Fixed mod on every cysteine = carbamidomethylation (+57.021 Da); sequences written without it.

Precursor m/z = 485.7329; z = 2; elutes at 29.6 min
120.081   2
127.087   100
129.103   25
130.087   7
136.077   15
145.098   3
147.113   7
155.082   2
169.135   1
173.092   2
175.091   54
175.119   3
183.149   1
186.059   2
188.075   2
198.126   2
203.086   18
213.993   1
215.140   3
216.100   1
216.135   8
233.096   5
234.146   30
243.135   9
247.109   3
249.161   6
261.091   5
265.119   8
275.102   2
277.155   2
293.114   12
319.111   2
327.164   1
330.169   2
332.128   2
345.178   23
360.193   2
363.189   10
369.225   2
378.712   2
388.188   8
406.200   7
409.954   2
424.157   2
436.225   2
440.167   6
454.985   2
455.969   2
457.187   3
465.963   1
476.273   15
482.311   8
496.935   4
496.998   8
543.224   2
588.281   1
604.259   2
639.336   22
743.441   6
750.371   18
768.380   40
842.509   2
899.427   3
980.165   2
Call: AMEYLESK (prob. 99%)
PTMs: none
Chemical formula: C42H67N9O15S
Calculated monoisotopic mass: 969.4477 Da
Share of listed intensity explained: 67%
Bonds covered: 7 of 7
Species: Homo sapiens
Residues the ladder does not order: none
Annotation: 129.103 is y1-H2O; 130.087 is y1-NH3; 136.077 is immonium Y; 147.113 is y1; 175.091 is a2; 203.086 is b2; 215.140 is internal LE-CO; 216.135 is y2-H2O; 233.096 is internal ME-CO; 234.146 is y2; 243.135 is internal LE; 249.161 is internal YL-CO; 261.091 is internal ME; 265.119 is internal EY-CO; 275.102 is internal EY-H2O; 277.155 is internal YL; 293.114 is internal EY; 330.169 is internal LES; 332.128 is b3; 345.178 is y3-H2O; 363.189 is y3; 388.188 is internal EYL-H2O; 406.200 is internal EYL; 424.157 is internal MEY; 476.273 is y4; 639.336 is y5; 750.371 is y6-H2O; 768.380 is y6; 899.427 is y7

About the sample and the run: Source species: Homo sapiens. Precursor fragmentation: HCD.